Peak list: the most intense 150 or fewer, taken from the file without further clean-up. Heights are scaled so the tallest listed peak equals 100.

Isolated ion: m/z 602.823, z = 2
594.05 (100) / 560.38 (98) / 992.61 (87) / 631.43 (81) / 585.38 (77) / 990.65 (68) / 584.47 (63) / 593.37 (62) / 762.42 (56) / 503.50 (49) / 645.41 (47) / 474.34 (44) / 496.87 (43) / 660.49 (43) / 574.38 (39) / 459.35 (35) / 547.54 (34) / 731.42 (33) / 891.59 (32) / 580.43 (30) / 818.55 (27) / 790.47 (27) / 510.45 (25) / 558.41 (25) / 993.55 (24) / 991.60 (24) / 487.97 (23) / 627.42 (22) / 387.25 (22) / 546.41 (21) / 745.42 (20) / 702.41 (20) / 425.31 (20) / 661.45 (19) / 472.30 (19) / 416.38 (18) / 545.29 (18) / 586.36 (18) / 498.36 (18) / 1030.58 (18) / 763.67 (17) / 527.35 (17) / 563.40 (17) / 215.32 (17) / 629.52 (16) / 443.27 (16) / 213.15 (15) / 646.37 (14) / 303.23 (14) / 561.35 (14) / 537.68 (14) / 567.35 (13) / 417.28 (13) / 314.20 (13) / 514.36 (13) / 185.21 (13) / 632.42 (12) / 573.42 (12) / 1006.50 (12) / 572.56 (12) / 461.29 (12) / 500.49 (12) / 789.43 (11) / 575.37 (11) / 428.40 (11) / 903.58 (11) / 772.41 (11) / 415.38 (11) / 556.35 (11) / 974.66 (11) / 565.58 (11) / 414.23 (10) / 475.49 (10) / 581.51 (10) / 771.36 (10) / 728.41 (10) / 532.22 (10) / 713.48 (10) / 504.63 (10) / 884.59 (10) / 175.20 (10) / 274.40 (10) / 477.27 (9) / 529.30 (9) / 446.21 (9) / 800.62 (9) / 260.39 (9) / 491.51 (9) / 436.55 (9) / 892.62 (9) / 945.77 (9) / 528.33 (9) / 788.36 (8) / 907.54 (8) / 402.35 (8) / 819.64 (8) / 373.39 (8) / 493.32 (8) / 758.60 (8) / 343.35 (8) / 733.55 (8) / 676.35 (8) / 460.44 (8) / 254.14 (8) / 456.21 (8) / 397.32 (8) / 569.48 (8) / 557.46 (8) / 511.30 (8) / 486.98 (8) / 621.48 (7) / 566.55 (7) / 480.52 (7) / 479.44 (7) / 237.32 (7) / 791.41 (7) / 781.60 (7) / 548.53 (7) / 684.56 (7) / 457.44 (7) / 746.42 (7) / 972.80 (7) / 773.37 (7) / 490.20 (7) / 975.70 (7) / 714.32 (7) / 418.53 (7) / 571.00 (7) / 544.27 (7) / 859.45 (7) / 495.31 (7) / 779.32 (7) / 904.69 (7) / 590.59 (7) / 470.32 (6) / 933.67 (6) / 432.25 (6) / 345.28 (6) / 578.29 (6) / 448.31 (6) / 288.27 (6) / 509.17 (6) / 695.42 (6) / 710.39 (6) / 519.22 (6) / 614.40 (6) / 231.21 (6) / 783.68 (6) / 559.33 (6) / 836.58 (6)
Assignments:
m/z 594.05: prec-H2O(2+)
m/z 560.38: y(5)
m/z 992.61: y(9)
m/z 631.43: y(6)
m/z 762.42: y(7)
m/z 503.50: y(4)
m/z 645.41: b(6)
m/z 496.87: y(9)(2+)
m/z 574.38: b(5)
m/z 891.59: y(8)
m/z 993.55: y(9) iso1
m/z 627.42: b(6)-H2O
m/z 745.42: y(7)-NH3
m/z 702.41: b(7)
m/z 425.31: b(4)-H2O
m/z 416.38: y(3)
m/z 1030.58: b(10)
m/z 443.27: b(4)
m/z 213.15: b(2)
m/z 646.37: b(6) iso1
m/z 303.23: y(2)
m/z 561.35: y(5) iso1
m/z 314.20: b(3)
m/z 185.21: a(2)
m/z 632.42: y(6) iso1
m/z 789.43: b(8)
m/z 575.37: b(5) iso1
m/z 556.35: b(5)-H2O
m/z 504.63: y(4) iso1
m/z 175.20: y(1)
m/z 892.62: y(8) iso1
m/z 746.42: y(7)-NH3 iso1
m/z 614.40: y(6)-NH3
Peptide: VITEMAGSIQR
Probability: 0.99
Mods: none
Elemental formula: C50H89N15O17S
Monoisotopic mass: 1203.6282 Da
Intensity explained: 37%
Bond coverage: 9 of 10
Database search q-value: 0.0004
Species: Myxococcus xanthus

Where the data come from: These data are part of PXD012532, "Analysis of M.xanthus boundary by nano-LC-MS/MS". The analysed material came from Myxococcus xanthus DK 1622. Conditions of this sample: strain: DK1622; material: colony cells from interaction zone; medium: CTT agar (1.5%); pairing: wild type with wild type (non-boundary); genotype: wild type. Proteins were cut into peptides with trypsin. Data were collected with CID fragmentation on LTQ Orbitrap Velos. MS2 resolution: low (0.5 m/z tolerance).